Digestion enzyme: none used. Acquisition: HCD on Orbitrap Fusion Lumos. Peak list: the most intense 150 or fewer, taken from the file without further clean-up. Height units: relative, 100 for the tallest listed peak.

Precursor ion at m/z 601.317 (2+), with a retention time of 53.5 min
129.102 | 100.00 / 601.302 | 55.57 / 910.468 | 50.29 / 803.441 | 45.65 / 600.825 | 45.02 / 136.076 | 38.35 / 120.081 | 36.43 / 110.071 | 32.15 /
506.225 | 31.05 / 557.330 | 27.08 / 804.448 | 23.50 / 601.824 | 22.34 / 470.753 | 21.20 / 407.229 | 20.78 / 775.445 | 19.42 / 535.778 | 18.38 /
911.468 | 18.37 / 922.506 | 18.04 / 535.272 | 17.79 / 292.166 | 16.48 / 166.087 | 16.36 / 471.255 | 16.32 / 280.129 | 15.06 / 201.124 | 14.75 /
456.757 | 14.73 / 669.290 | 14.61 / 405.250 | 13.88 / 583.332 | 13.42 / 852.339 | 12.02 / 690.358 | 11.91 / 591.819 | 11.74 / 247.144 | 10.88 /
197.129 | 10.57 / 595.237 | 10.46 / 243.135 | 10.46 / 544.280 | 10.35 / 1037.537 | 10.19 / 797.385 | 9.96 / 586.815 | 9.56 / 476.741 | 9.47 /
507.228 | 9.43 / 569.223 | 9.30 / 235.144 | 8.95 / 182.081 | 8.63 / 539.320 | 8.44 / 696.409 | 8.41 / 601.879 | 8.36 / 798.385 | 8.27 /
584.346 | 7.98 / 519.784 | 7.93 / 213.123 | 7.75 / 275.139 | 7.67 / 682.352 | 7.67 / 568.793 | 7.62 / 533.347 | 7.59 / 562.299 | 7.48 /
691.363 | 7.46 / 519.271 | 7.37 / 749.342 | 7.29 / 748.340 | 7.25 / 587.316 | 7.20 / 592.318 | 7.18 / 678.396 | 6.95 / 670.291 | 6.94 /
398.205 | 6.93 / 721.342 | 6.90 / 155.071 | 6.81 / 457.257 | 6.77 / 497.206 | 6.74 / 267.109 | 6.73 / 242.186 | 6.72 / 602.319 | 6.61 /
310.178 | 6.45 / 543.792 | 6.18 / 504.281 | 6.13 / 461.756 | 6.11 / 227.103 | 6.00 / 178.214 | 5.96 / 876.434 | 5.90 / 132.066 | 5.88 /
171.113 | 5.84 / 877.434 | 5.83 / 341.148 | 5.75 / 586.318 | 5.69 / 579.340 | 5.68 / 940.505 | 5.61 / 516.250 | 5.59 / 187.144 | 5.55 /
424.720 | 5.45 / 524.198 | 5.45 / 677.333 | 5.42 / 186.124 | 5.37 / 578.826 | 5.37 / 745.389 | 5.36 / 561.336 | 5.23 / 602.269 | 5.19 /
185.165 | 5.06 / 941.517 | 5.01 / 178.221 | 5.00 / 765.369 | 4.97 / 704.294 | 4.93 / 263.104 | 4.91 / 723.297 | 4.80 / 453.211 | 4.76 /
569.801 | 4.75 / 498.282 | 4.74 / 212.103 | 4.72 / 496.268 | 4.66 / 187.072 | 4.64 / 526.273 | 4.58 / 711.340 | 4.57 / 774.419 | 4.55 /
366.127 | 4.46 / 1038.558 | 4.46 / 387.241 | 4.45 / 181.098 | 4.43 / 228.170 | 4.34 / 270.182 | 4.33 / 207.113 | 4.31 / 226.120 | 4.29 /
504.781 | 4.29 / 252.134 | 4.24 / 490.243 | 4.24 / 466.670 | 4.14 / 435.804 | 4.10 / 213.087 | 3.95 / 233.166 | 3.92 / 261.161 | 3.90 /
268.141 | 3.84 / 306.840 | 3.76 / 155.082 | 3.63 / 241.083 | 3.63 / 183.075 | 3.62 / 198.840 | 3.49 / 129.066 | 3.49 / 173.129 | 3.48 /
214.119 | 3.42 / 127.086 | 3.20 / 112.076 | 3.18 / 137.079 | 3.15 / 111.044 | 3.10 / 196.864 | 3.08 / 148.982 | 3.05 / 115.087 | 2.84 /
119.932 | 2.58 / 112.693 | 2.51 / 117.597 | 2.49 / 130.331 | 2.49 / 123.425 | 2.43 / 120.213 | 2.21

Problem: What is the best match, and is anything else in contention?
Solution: YKIKYPENF - very strong

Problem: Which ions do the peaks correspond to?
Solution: 120.081 = F immonium; 136.076 = Y immonium; 137.079 = Y immonium M+1; 166.087 = y1; 263.104 = y2-NH3; 275.139 = b2-NH3; 280.129 = y2; 292.166 = b2; 341.148 = internal-PEN; 387.241 = b3-H2O; 405.250 = b3; 461.756 = b7²⁺; 506.225 = y4; 507.228 = y4 M+1; 519.784 = y8²⁺; 533.347 = b4; 669.290 = y5; 670.291 = y5 M+1; 678.396 = b5-H2O; 696.409 = b5; 775.445 = b6-H2O; 797.385 = y6; 798.385 = y6 M+1; 910.468 = y7; 911.468 = y7 M+1; 922.506 = b7; 1038.558 = y8